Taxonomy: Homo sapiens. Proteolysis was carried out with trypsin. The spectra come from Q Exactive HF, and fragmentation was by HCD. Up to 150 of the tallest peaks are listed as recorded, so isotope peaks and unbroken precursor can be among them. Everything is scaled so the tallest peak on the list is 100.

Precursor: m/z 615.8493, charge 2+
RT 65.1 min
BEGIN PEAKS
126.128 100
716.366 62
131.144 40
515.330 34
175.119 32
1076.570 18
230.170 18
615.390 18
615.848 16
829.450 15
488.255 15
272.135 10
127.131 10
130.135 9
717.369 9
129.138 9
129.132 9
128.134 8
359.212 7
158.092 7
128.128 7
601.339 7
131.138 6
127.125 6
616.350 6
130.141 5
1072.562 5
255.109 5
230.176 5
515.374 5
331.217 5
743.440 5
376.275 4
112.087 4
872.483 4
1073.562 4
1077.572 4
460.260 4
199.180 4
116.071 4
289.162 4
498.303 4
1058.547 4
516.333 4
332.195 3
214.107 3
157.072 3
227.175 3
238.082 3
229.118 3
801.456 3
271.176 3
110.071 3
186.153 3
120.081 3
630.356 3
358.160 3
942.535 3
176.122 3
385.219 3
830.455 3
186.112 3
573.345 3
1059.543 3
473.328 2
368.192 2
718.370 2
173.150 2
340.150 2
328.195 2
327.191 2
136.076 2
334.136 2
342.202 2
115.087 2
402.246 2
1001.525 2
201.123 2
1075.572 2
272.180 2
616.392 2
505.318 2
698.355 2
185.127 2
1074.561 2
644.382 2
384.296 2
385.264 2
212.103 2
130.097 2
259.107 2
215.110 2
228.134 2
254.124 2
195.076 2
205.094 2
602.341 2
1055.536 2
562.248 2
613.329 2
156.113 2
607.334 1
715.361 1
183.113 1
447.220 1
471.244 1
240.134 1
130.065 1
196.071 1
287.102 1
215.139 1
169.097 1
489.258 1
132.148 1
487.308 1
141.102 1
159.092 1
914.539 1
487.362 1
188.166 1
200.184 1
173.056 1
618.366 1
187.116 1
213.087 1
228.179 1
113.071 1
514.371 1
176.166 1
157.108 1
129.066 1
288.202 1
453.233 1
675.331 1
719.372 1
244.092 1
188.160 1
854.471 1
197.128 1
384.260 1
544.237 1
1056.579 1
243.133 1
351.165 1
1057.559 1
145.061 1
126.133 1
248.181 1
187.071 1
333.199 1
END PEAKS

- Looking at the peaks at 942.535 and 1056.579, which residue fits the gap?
  The difference is 114.044, which corresponds to asparagine (N), residue mass 114.043.

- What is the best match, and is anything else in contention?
  (tmt)-EEIDLLNR
Estimated probability: 0.99

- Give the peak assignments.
  - 112.087: Imm-R-NH3
- 126.128: reporter
- 126.133: reporter
- 127.125: reporter
- 127.131: reporter
- 128.128: reporter
- 128.134: reporter
- 129.132: reporter
- 129.138: reporter
- 130.135: reporter
- 130.141: reporter
- 131.138: reporter
- 131.144: reporter
- 132.148: reporter isotope
- 157.108: y1-H2O
- 158.092: y1-NH3
- 175.119: y1
- 176.122: y1 isotope
- 199.180: internal-LL-CO
- 200.184: internal-LL-CO isotope
- 201.123: internal-ID-CO
- 215.139: internal-EI-CO
- 227.175: internal-LL
- 228.134: internal-LN
- 228.179: internal-LL isotope
- 229.118: internal-ID
- 230.170: intact tag
- 243.133: internal-EI
- 272.135: y2-NH3
- 289.162: y2
- 331.217: a1
- 340.150: internal-EID-H2O
- 342.202: internal-IDL
- 358.160: internal-EID
- 359.212: b1
- 385.219: y3-NH3
- 402.246: y3
- 460.260: a2
- 471.244: internal-EIDL
- 488.255: b2
- 489.258: b2 isotope
- 498.303: y4-NH3
- 515.330: y4
- 516.333: y4 isotope
- 573.345: a3
- 601.339: b3
- 602.341: b3 isotope
- 607.334: parent-NH3++
- 613.329: y5-NH3
- 615.848: parent++
- 616.350: parent++ isotope
- 630.356: y5
- 698.355: b4-H2O
- 716.366: b4
- 717.369: b4 isotope
- 718.370: b4 2nd isotope
- 719.372: b4 3rd isotope
- 743.440: y6
- 801.456: a5
- 829.450: b5
- 830.455: b5 isotope
- 854.471: y7-H2O
- 872.483: y7
- 914.539: a6
- 942.535: b6
- 1056.579: b7

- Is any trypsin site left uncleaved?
  No, none.

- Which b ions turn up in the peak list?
  b1, b2, b3, b4, b5, b6 and b7.

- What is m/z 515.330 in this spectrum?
  The identity of the m/z 515.330 peak is y4: the last 4 residues (LLNR), charge 1+.